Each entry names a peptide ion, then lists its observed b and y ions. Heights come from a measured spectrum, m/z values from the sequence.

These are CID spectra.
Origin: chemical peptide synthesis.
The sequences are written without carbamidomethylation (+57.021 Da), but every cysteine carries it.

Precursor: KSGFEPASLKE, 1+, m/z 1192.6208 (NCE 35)
420.224 1 b4
476.271 1 y4
549.267 7 b5
644.361 51 y6
646.320 1 b6
717.357 12 b7
773.404 3 y7
804.389 14 b8
917.473 63 b9
920.472 3 y8
977.494 22 y9
1045.568 100 b10
1064.526 38 y10

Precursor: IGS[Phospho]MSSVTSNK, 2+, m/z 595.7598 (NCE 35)
171.113 2 b2
261.156 14 y2
274.656 4 y5^2
318.172 1 y6^2
338.111 18 b3
348.188 43 y3
427.208 2 y8^2
449.235 100 y4
469.152 5 b4
510.707 10 y9^2
539.218 25 y10^2
548.304 38 y5
556.184 9 b5
635.336 54 y6
643.216 1 b6
722.368 67 y7
742.284 4 b7
853.408 23 y8
930.364 6 b9
1020.407 17 y9
1044.407 12 b10
1077.428 22 y10

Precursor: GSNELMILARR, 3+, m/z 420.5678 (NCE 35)
145.061 10 b2
175.119 1 y1
201.632 2 y3^2
258.174 4 y4^2
259.104 2 b3
314.716 6 y5^2
380.237 23 y6^2
388.146 6 b4
402.257 25 y3
436.779 42 y7^2
501.230 32 b5
515.341 2 y4
558.321 100 y9^2
601.837 1 y10^2

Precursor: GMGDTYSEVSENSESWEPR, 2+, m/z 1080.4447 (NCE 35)
401.214 14 y3
462.165 2 b5
587.294 9 y4
625.229 4 b6
674.326 29 y5
712.261 2 b7
768.334 2 y13^2
803.368 12 y6
841.303 5 b8
890.400 17 y7
900.390 2 y15^2
940.372 21 b9
986.414 4 y17^2
1004.443 28 y8
1027.404 6 b10
1133.486 19 y9
1156.446 6 b11
1220.518 100 y10
1270.489 5 b12
1319.586 33 y11
1357.521 3 b13
1448.629 16 y12
1486.564 10 b14
1535.661 27 y13
1573.596 3 b15
1698.724 6 y14
1759.675 10 b16
1799.772 2 y15
1888.718 14 b17

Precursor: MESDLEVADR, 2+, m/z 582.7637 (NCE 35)
175.119 9 y1
261.090 29 b2
290.146 7 y2
348.122 7 b3
361.183 25 y3
409.206 6 y7^2
452.722 9 y8^2
460.251 30 y4
463.149 12 b4
517.243 9 y9^2
576.233 9 b5
589.294 20 y5
702.378 14 y6
705.276 14 b6
804.344 12 b7
817.405 12 y7
875.382 7 b8
904.437 100 y8
990.408 4 b9
1033.480 10 y9

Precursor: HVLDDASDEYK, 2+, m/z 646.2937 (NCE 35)
237.135 24 b2
310.176 10 y2
350.219 2 b3
439.219 4 y3
465.246 6 b4
554.246 1 y4
580.273 10 b5
712.315 13 y6
738.342 1 b7
827.342 11 y7
853.369 8 b8
942.369 16 y8
982.411 17 b9
1055.453 100 y9
1145.475 6 b10
1154.521 13 y10

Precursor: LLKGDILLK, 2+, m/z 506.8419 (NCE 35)
147.113 3 y1
227.175 8 b2
260.197 6 y2
301.200 2 y5^2
355.270 2 b3
373.281 2 y3
393.758 100 y7^2
412.292 1 b4
450.300 36 y8^2
486.365 17 y4
527.319 13 b5
601.392 3 y5
640.403 9 b6
658.413 66 y6
753.487 10 b7
786.508 67 y7
866.571 13 b8
899.592 4 y8

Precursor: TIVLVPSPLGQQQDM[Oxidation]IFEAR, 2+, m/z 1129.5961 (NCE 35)
375.199 2 y3
427.292 10 b4
522.267 4 y4
526.360 14 b5
635.351 2 y5
710.445 1 b7
774.877 7 y13^2
782.387 3 y6
866.920 100 y15^2
897.413 3 y7
916.454 26 y16^2
920.582 2 b9
972.996 11 y17^2
1022.530 10 y18^2
1025.472 2 y8
1105.662 2 b11
1153.531 3 y9
1233.720 1 b12
1338.611 6 y11
1476.806 2 b14
1548.748 8 y13
1623.841 1 b15
1635.780 3 y14
1732.832 95 y15
1736.925 4 b16
1831.901 4 y16
1883.994 2 b17

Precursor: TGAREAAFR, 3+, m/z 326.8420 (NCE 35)
159.076 5 b2
175.119 2 y1
197.116 1 y3^2
258.132 2 b5^2
293.651 4 b6^2
322.187 4 y2
375.206 4 y6^2
393.224 9 y3
410.725 54 y7^2
439.236 100 y8^2
464.262 1 y4

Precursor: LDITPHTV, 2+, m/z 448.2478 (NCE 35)
219.134 2 y2
229.118 57 b2
334.192 25 y6^2
342.202 21 b3
356.193 10 y3
389.708 6 b7^2
391.706 1 y7^2
443.250 2 b4
453.246 17 y4
554.293 63 y5
667.377 100 y6
677.362 2 b6
778.409 1 b7
782.404 13 y7

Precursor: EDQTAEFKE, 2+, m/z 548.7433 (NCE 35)
245.077 7 b2
276.155 47 y2
276.637 18 y4^2
373.135 13 b3
423.224 100 y3
426.709 7 y7^2
474.183 26 b4
475.217 24 b8^2
484.222 10 y8^2
552.266 5 y4
623.304 52 y5
674.263 13 b6
724.351 44 y6
821.331 15 b7
852.410 13 y7
949.426 19 b8
967.437 1 y8